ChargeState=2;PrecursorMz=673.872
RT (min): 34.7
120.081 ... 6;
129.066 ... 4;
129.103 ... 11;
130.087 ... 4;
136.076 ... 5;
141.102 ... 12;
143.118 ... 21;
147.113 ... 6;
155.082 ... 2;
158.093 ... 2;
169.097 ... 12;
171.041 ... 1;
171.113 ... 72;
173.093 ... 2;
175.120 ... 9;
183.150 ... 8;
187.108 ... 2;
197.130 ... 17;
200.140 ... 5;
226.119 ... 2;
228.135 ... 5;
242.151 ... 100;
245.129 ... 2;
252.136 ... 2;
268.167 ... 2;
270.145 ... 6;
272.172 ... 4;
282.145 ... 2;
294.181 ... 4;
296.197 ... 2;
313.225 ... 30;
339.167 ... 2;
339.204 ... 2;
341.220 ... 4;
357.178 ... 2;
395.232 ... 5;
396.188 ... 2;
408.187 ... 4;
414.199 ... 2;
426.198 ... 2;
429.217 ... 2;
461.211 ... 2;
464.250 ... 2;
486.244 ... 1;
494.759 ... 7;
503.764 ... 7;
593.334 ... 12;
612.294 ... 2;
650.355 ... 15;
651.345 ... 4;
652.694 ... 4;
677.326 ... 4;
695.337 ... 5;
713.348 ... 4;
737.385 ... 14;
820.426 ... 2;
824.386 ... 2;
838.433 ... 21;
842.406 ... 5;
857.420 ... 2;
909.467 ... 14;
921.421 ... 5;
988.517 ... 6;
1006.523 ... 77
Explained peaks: 147.113 -> y1 | 294.181 -> y2 | 395.232 -> y3 | 593.334 -> y5 | 650.355 -> y6 | 737.385 -> y7 | 838.433 -> y8 | 909.467 -> y9 | 1006.523 -> y10 | 503.764 -> y10++ | 171.113 -> b2 | 242.151 -> b3 | 341.220 -> b4 | 129.103 -> y1-H2O | 130.087 -> y1-NH3 | 820.426 -> y8-H2O | 988.517 -> y10-H2O | 494.759 -> y10-H2O++ | 143.118 -> a2 | 313.225 -> a4 | 129.066 -> internal GA | 141.102 -> internal PA-CO | 155.082 -> internal GP | 169.097 -> internal PA | 173.093 -> internal AT | 197.130 -> internal VP | 228.135 -> internal GAV | 252.136 -> internal PAT-H2O | 268.167 -> internal AVP | 270.145 -> internal PAT | 339.204 -> internal AVPA | 357.178 -> internal PATS | 414.199 -> internal PATSG | 120.081 -> Imm-F
Proposed sequence: LGAVPATSGPTTFK
Probability correct: 99%
Next best: none
Elemental formula: C61H99N15O19 | Monoisotopic mass: 1345.7242 Da | Backbone bonds with an ion: 11 of 13 | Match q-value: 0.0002 | Protein: Zinc finger protein 512 (ZNF512, Q96ME7) | Location: 5-18 | Protein's organism: Homo sapiens | Residues the ladder does not order: L1-G2, P10-T11

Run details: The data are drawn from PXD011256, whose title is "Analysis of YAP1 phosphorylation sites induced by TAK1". The sample was prepared from Homo sapiens. Proteins were subjected to digestion with trypsin. Acquired on LTQ Orbitrap Elite with HCD.